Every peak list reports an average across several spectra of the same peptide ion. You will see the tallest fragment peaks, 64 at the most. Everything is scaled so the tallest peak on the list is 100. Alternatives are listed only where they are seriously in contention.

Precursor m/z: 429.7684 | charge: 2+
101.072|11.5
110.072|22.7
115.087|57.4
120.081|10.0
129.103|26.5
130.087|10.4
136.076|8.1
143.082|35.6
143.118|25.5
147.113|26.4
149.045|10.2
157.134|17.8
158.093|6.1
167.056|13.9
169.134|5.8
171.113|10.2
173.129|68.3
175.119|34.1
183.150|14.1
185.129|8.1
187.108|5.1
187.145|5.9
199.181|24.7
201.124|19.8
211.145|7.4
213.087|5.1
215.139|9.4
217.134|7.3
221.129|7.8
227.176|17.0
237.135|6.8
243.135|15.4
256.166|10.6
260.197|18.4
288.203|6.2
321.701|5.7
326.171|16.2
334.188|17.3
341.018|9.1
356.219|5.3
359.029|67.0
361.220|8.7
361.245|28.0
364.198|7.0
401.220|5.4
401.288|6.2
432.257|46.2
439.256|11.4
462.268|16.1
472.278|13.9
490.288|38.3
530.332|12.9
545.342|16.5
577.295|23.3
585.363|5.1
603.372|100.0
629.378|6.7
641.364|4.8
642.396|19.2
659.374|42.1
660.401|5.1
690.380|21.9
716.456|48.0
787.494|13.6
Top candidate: AAILETLK
ID confidence: 0.99
Formula: C39H71N9O12; Monoisotopic mass: 857.5222 Da; Intensity explained: 37%; Bonds covered: 7 of 7
What each peak is:
147.113  y1
260.197  y2
361.245  y3
490.288  y4
603.372  y5
716.456  y6
787.494  y7
143.082  b2
256.166  b3
129.103  y1-H2O
130.087  y1-NH3
472.278  y4-H2O
237.135  y4-NH3(2+)
585.363  y5-H2O
115.087  a2
356.219  int ILE

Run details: Sample source (organism): Escherichia coli. For these spectra the fragmentation method was HCD.